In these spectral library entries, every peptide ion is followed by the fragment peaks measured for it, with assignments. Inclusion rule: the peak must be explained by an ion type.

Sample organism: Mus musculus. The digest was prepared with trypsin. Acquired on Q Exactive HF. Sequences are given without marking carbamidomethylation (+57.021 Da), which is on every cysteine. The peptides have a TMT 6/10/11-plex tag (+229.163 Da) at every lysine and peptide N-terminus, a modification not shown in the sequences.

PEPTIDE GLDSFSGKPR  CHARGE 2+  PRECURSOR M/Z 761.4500
	158.092 3% y_1-17
	175.119 11% y_1
	230.170 100% cleaved tag
	255.145 3% y_2-17
	259.197 5% a_1
	272.172 10% y_2
	287.192 17% b_1
	372.281 7% a_2
	400.276 5% b_2
	504.294 8% y_7^2+
	515.303 33% b_3
	602.335 7% b_4
	625.860 7% b_8^2+
	749.402 5% b_5
	752.437 6% parent-18^2+
	752.932 16% parent-17^2+
	756.457 4% y_5-17
	773.485 5% y_5
	836.436 3% b_6
	893.458 5% b_7
	920.551 3% y_6
	990.562 6% y_7-17
	1007.585 32% y_7
	1122.611 8% y_8
Certainty: 0.90